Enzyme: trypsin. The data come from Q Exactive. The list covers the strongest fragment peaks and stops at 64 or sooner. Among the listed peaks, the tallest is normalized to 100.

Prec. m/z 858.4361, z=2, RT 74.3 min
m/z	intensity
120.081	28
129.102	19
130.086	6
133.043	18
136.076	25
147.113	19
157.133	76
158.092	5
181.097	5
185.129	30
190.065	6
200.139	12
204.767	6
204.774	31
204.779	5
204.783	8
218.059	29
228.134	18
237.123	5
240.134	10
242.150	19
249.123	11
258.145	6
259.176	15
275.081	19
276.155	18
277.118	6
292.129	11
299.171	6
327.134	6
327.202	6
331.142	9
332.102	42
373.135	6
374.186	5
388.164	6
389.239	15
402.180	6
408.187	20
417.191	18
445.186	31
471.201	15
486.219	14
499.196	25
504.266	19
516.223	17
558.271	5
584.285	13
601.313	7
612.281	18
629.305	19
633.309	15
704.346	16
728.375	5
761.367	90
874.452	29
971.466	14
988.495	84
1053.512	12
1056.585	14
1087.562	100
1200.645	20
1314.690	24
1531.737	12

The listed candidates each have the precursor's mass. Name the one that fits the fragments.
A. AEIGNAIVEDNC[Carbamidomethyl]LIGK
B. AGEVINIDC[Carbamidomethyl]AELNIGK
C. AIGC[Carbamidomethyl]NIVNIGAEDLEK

C
Matches (b and y ions) = 1 for A, 1 for B and 19 for C.

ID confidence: 0.99
Peak labels: 1087.562 is y10; 761.367 is y7; 988.495 is y9; 157.133 is a2; 332.102 is internal GC[Carbamidomethyl]N; 445.186 is internal IGC[Carbamidomethyl]N; 185.129 is b2; 218.059 is internal GC[Carbamidomethyl]; 874.452 is y8; 499.196 is b5-NH3; 1314.690 is y12; 1200.645 is y11; 504.266 is y4; 129.102 is y1-H2O; 147.113 is y1; 275.081 is internal C[Carbamidomethyl]N; 629.305 is b6; 242.150 is b3; 133.043 is immonium C(cam); 228.134 is internal NI; 612.281 is b6-NH3; 276.155 is y2; 516.223 is b5; 704.346 is y6; 389.239 is y3; 633.309 is y5; 971.466 is y9-NH3; 1531.737 is y14; 200.139 is internal NI-CO; 331.142 is internal IGC[Carbamidomethyl]; 601.313 is a6; 373.135 is internal GAED; 402.180 is b4; 190.065 is internal GC[Carbamidomethyl]-CO; 327.202 is internal NIV; 258.145 is y2-H2O; 388.164 is internal C[Carbamidomethyl]NI; 130.086 is y1-NH3; 374.186 is a4; 728.375 is b7